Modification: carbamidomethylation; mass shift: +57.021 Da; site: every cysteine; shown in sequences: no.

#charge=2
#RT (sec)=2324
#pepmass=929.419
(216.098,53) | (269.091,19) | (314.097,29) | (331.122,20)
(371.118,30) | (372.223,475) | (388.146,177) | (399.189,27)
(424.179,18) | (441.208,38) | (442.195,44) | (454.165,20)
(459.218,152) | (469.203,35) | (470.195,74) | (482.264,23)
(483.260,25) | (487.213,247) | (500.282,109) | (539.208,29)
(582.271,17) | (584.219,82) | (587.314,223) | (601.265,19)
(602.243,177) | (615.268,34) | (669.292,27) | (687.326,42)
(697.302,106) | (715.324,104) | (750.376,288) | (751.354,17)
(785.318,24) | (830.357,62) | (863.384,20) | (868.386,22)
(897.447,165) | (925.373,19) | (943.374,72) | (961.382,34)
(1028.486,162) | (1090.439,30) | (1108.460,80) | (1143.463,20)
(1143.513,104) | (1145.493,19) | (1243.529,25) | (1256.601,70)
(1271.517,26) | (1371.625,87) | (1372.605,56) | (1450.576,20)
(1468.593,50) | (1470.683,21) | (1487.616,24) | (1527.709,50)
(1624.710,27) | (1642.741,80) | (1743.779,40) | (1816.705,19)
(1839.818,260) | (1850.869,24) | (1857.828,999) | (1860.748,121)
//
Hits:
1. NTDGVDLDMFYSQPQK, 99%
Modified residues: none; Chemical formula: C80H120N20O29S; Calculated mass: 1856.8251 Da; Share of listed intensity explained: 79%; Bonds covered: 13 of 15; Species: Caulobacter vibrioides; Measured neutral mass: 1856.823 Da
What each peak is: 216.098 [b2], 314.097 [b3-NH3], 331.122 [b3], 371.118 [b4-NH3], 372.223 [y3], 388.146 [b4], 441.208 [internal SQPQ], 459.218 [a5], 469.203 [b5-H2O], 483.260 [y4-NH3], 487.213 [b5], 500.282 [y4], 587.314 [y5], 602.243 [b6], 687.326 [a7], 715.324 [b7], 750.376 [y6], 830.357 [b8], 863.384 [y15-H2O^2+], 897.447 [y7], 943.374 [b9-H2O], 961.382 [b9], 1028.486 [y8], 1090.439 [b10-H2O], 1108.460 [b10], 1143.513 [y9], 1243.529 [a11], 1256.601 [y10], 1271.517 [b11], 1371.625 [y11], 1468.593 [b13-H2O], 1470.683 [y12], 1527.709 [y13], 1624.710 [y14-H2O], 1642.741 [y14], 1743.779 [y15], 1857.828 [p]

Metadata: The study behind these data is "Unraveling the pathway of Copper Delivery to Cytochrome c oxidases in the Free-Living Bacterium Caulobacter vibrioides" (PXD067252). Sample species: Caulobacter vibrioides NA1000. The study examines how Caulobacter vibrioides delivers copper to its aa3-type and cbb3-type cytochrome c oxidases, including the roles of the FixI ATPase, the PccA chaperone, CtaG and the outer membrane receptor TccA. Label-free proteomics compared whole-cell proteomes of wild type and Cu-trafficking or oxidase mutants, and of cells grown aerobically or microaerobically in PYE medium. Sample conditions: strain: NA1000; material: whole cells. The protein sample was treated with trypsin for digestion. Data were collected on timsTOF Pro.